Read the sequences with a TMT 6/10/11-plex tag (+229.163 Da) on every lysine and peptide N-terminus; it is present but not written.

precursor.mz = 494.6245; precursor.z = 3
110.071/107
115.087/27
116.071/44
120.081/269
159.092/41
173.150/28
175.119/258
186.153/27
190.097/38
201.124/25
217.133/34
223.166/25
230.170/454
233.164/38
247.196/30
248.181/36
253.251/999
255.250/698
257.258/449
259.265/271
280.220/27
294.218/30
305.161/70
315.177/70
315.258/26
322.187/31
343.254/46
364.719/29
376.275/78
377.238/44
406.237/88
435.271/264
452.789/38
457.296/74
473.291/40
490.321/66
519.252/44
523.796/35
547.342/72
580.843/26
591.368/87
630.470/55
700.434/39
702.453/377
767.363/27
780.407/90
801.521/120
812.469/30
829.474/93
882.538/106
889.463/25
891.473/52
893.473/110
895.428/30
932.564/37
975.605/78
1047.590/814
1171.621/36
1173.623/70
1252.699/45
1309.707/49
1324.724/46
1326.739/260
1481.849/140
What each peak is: 175.119: y1 +R, 322.187: y2 +F, 435.271: y3 +L, 780.407: y6 +VMD, 895.428: y7 +D, 294.218: b1 2+ +K, 702.453: b2 +D, 801.521: b3 +V, 932.564: b4 +M, 1047.590: b5 +D, 580.843: b6 2+ +L, 305.161: y2-NH3, 1481.849: precursor, 120.081: F immonium, 230.170: tag ion
Best match: KDVMDLFR
P(correct): 0.99
Elemental formula: C61[13C]8H114N14[15N]2O17S
Error: +2.6 ppm
Share of listed intensity explained: 38%
Bonds covered: 7 of 7
Neutral mass: 1480.852 Da
Order not fixed by the main ion series: none

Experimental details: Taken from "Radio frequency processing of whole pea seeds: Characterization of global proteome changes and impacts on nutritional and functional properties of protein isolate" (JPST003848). The sample originates from Lathyrus oleraceus subsp. oleraceus. Proteins were digested with trypsin. Analysis was carried out on Q Exactive.